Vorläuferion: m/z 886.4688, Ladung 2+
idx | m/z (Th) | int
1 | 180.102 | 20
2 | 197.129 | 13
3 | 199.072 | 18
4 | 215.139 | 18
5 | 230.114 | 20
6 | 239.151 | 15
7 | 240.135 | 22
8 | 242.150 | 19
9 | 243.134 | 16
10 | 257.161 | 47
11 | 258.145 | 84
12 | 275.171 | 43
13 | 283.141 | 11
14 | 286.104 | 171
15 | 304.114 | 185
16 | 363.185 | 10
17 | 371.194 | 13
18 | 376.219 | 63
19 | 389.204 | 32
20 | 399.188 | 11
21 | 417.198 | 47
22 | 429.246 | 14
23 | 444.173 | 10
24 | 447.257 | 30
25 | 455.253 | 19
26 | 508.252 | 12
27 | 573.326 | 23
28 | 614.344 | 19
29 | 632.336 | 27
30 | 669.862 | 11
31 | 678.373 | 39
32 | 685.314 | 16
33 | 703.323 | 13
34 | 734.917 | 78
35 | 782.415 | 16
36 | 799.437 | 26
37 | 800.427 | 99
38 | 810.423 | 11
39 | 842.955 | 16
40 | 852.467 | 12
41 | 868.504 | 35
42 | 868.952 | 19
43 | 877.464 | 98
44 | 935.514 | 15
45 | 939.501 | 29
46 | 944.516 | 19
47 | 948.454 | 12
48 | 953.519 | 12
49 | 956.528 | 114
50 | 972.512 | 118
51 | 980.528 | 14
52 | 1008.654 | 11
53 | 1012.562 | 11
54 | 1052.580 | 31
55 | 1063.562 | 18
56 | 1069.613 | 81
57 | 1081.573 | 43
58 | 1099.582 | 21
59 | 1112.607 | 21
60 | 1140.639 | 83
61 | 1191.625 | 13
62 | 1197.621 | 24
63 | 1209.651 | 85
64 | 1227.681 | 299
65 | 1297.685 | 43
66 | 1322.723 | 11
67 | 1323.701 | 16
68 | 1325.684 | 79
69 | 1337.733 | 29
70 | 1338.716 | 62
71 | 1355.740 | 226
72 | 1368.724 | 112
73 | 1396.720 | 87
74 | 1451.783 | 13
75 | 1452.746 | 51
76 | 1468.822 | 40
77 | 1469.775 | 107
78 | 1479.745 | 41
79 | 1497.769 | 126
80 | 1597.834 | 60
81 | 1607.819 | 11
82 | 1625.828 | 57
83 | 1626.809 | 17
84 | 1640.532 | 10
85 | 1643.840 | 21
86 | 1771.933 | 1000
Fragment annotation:
internal-EI-CO	215.14
internal-TQ	230.11
internal-IQ	242.15
internal-EI	243.13
y2-H2O	257.16
y2-NH3	258.15
y2	275.17
b3-H2O	286.10
b3	304.11
internal-EIQ	371.19
y3	376.22
a4	389.20
b4-H2O	399.19
b4	417.20
y4-H2O	429.25
y4	447.26
y12++	614.34
y6	632.34
y13-NH3++	669.86
y13++	678.37
b7-H2O	685.31
b7	703.32
y14++	734.92
y8-H2O	782.42
y15++	799.44
y8	800.43
y16++	842.96
precursor-H2O++	877.46
y9-NH3	939.50
a9	944.52
y9	956.53
b9	972.51
y10-NH3	1052.58
y10	1069.61
y11	1140.64
b12	1197.62
y12	1227.68
a13	1297.69
b13	1325.68
y13-H2O	1337.73
y13-NH3	1338.72
y13	1355.74
a14	1368.72
b14	1396.72
y14	1468.82
a15	1469.78
b15-H2O	1479.75
b15	1497.77
a16	1597.83
b16-H2O	1607.82
b16	1625.83
precursor	1771.93
Putative peptide: SSEIQSAIRPAGQATQK
ID confidence: 0.99
Mods: none
Matched intensity: 86%
Cleavages seen: 15 of 16
Precursor neutral mass: 1770.923 Da
Specificity: one end was not made by the enzyme

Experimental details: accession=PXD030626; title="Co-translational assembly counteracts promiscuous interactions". Source species: Saccharomyces cerevisiae. Enzymatic digestion was performed using trypsin. The mass spectrometer used for acquisition was Orbitrap Fusion Lumos. Charge deconvolution was applied to those fragments whose charge was readable.